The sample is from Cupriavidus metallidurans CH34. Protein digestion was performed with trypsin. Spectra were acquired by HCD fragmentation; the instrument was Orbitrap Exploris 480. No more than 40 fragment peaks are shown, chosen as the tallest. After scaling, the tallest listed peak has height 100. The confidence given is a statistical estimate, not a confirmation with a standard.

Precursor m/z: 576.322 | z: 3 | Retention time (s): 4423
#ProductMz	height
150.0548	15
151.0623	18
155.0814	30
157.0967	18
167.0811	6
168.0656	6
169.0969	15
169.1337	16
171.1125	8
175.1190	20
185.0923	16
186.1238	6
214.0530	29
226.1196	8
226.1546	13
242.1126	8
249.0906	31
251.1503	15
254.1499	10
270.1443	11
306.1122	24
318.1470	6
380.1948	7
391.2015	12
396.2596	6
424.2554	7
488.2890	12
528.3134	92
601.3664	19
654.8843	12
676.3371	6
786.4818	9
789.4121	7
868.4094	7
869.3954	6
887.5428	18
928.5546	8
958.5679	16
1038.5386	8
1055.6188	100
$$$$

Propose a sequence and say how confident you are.
1. TM(ox)GIGPVPATK(cam)IALER (confidence 0.90)

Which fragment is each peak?
175.1190 [y1], 601.3664 [y5], 786.4818 [y6], 958.5679 [y8], 1055.6188 [y9], 528.3134 [y9²⁺], 654.8843 [y12²⁺], 249.0906 [b2], 306.1122 [b3], 185.0923 [b2-CH4SO], 242.1126 [b3-CH4SO], 155.0814 [int(GP)], 169.0969 [int(PA)], 171.1125 [int(GI)], 254.1499 [int(GPV)], 270.1443 [int(PAT)], 318.1470 [int(M(ox)GI)]

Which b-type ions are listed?
b2 and b3.

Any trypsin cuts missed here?
There are none.

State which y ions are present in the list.
y1, y5, y6, y8, y9 and y12.

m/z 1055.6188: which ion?
At m/z 1055.6188 the ion is y9, which denotes the last 9 residues (PATKIALER), charge 1+.